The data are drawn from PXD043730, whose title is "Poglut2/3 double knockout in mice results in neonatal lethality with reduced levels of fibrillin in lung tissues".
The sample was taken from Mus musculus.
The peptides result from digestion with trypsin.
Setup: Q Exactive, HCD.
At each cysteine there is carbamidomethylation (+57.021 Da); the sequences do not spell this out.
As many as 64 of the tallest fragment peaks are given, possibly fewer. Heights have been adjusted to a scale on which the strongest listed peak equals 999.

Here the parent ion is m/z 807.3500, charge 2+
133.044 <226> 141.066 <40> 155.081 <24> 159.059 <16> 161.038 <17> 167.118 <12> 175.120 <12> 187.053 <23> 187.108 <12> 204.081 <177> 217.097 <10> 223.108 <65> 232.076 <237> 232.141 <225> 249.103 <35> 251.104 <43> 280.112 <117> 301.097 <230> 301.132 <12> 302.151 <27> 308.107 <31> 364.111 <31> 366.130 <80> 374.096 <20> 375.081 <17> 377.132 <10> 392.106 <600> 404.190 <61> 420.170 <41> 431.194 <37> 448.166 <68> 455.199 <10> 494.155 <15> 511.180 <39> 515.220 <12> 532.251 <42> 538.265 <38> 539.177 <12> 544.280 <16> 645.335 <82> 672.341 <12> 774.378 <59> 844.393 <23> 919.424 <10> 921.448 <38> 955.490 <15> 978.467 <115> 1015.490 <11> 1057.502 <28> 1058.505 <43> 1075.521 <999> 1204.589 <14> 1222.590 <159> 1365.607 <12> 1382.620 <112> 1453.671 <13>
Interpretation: CACFPGFELQGDGR, secure
Modifications: only the fixed ones
Molecular formula: C68H100N20O22S2
Explained intensity: 81%
Taxon: Mus musculus
Neutral mass: 1612.685 Da
Order taken from the database: G11-D12
Marked peaks:
133.044 <226>(a1) 141.066 <40>(unknown) 155.081 <24>(int(PG)) 159.059 <16>(unknown) 161.038 <17>(unknown) 167.118 <12>(unknown) 175.120 <12>(y1) 187.053 <23>(unknown) 187.108 <12>(unknown) 204.081 <177>(a2) 217.097 <10>(unknown) 223.108 <65>(unknown) 232.076 <237>(b2) 232.141 <225>(y2) 249.103 <35>(unknown) 251.104 <43>(unknown) 280.112 <117>(int(CF-CO)) 301.097 <230>(unknown) 301.132 <12>(unknown) 302.151 <27>(int(FPG)) 308.107 <31>(int(CF)) 364.111 <31>(a3) 366.130 <80>(unknown) 374.096 <20>(b3-H2O) 375.081 <17>(unknown) 377.132 <10>(unknown) 392.106 <600>(b3) 404.190 <61>(y4) 420.170 <41>(unknown) 431.194 <37>(int(PGFE)) 448.166 <68>(unknown) 455.199 <10>(unknown) 494.155 <15>(unknown) 511.180 <39>(a4) 515.220 <12>(y5-NH3) 532.251 <42>(y5) 538.265 <38>(y10++) 539.177 <12>(b4) 544.280 <16>(int(PGFEL)) 645.335 <82>(y6) 672.341 <12>(int(PGFELQ)) 774.378 <59>(y7) 844.393 <23>(unknown) 919.424 <10>(unknown) 921.448 <38>(y8) 955.490 <15>(unknown) 978.467 <115>(y9) 1015.490 <11>(unknown) 1057.502 <28>(y10-H2O) 1058.505 <43>(unknown) 1075.521 <999>(y10) 1204.589 <14>(y11-H2O) 1222.590 <159>(y11) 1365.607 <12>(y12-NH3) 1382.620 <112>(y12) 1453.671 <13>(y13)